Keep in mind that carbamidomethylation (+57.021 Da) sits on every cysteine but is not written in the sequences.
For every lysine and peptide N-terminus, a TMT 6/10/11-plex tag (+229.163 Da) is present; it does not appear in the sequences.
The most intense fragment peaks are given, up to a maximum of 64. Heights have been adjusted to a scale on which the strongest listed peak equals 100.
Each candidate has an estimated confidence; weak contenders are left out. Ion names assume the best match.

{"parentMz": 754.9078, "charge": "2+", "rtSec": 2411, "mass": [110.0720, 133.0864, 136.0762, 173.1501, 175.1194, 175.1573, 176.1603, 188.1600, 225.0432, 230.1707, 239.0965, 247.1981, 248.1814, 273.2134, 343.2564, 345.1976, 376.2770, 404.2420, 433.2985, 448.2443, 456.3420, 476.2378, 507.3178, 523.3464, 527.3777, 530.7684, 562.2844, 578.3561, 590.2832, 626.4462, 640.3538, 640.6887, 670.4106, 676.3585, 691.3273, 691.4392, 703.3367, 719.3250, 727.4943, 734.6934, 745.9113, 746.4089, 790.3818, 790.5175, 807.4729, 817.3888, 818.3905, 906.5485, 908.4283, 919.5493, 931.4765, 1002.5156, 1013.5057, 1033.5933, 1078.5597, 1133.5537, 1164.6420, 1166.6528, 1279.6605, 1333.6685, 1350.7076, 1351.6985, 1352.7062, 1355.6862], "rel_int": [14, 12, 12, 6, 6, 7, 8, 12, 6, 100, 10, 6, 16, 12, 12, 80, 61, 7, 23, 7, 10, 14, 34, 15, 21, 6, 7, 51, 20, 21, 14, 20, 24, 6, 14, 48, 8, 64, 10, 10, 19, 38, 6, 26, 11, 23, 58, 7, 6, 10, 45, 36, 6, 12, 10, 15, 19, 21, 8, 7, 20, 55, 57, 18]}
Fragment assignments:
m/z 376.28: y1+
m/z 507.32: y2+
m/z 578.36: y3+
m/z 691.44: y4+
m/z 919.55: y6+
m/z 1033.59: y7+
m/z 1164.64: y8+
m/z 345.20: b1+
m/z 476.24: b2+
m/z 590.28: b3+
m/z 719.33: b4+
m/z 818.39: b5+
m/z 931.48: b6+
m/z 1002.52: b7+
m/z 1133.55: b8+
m/z 448.24: a2+
m/z 562.28: a3+
m/z 691.33: a4+
m/z 745.91: precursor-H2O++
m/z 746.41: precursor-NH3++
m/z 230.17: tag ion
Best hit: DMNEVLAMK
Probability: 0.99
Runners-up: -
Mods: only the fixed ones
Elemental formula: C59[13C]8H115N13[15N]2O19S2
Calculated monoisotopic mass: 1507.8144 Da
Precursor error: -8.9 ppm
Bond coverage: 8 of 8

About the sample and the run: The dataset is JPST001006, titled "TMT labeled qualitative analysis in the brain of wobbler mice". Organism: Mus musculus. Sample details: material: brain; tmt mix: wobbler and wild type; fraction: 12. Digestion protease: trypsin. The instrument in this experiment was Q Exactive.